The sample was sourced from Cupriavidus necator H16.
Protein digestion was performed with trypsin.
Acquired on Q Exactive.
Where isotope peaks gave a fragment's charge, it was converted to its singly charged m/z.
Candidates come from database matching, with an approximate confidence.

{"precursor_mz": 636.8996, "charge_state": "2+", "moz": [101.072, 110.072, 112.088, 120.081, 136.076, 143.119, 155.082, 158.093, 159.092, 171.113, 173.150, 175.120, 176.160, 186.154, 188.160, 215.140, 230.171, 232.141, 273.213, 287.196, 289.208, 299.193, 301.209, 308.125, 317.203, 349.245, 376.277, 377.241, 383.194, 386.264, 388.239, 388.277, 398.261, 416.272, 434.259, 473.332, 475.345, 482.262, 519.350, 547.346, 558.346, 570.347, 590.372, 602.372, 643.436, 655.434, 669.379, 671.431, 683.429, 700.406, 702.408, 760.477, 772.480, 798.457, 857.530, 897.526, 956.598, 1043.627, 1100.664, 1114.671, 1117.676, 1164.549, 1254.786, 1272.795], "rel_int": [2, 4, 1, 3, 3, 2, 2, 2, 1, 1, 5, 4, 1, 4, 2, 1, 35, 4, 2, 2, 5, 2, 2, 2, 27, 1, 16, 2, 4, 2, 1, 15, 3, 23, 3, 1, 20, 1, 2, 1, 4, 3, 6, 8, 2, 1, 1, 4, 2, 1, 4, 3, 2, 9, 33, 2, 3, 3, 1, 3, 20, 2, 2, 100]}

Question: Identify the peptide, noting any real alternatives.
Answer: (tmt)-SVPGIDVK(tmt)
Chance of being right: 0.99
Could also be: n/a

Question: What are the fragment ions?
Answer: prec (1272.795) | whole tag (230.171) | y6 (857.530) | b1 (317.203) | b2 (416.272) | y2 (475.345) | y1 (376.277) | a2 (388.277) | b6 (798.457) | y3 (590.372) | a1 (289.208) | internal PGID (383.194) | b2-H2O (398.261) | y5 (760.477) | y7 (956.598) | b4 (570.347) | b7 (897.526) | b5 (683.429) | internal PGIDV (482.262) | a5 (655.434)